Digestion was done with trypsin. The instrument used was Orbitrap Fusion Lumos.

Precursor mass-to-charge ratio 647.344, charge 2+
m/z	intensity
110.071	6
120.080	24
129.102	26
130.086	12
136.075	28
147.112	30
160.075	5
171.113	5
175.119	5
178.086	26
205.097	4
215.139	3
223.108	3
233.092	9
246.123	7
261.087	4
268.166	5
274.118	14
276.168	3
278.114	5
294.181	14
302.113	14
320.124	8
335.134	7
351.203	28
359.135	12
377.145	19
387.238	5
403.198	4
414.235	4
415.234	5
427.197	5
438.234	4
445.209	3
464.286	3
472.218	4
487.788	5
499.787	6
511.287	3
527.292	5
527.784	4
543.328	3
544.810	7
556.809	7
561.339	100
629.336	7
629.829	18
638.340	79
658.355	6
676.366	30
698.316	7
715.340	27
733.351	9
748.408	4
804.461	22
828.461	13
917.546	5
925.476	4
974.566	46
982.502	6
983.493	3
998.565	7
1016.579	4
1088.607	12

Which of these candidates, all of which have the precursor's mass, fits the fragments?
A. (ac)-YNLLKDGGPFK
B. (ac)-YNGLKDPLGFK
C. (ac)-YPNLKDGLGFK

Selected: B, (ac)-YNGLKDPLGFK. Matches among the b and y ions: 8 for A, 15 for B and 7 for C.

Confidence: highly likely
Marked peaks: 120.080 imm F, 129.102 y1-H2O, 130.086 y1-NH3, 136.075 imm Y, 147.112 y1, 171.113 internal GL, 178.086 a1, 205.097 internal GF, 268.166 internal PLG, 276.168 y2-H2O, 294.181 y2, 302.113 b2-H2O, 320.124 b2, 351.203 y3, 359.135 b3-H2O, 377.145 b3, 414.235 internal GLKD, 415.234 internal PLGF, 464.286 y4, 472.218 b4-H2O, 487.788 y9++, 544.810 y10++, 561.339 y5, 638.340 parent-H2O++, 658.355 y6-H2O, 676.366 y6, 715.340 b6-H2O, 733.351 b6, 804.461 y7, 917.546 y8, 925.476 b8-H2O, 974.566 y9, 982.502 b9-H2O, 1088.607 y10